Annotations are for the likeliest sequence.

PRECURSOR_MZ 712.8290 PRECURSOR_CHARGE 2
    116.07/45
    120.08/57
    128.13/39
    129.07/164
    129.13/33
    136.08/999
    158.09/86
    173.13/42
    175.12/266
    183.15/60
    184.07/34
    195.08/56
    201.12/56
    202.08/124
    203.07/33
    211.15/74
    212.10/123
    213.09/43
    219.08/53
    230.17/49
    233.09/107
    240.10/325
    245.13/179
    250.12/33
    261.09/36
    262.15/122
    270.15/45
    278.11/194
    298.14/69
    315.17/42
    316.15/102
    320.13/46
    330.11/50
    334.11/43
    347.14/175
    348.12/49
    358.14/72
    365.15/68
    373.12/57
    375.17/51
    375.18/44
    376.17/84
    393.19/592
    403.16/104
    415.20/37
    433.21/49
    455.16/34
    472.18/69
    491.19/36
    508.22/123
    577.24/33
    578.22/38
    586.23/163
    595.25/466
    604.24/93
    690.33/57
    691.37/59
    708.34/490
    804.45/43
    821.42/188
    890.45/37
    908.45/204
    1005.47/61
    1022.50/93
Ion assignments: nothing assigned
Proposed peptide: unidentified
Precursor neutral mass: 1423.643 Da

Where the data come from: Sample: Mus musculus. The sample: strain: C57BL/6J; material: pancreatic islets.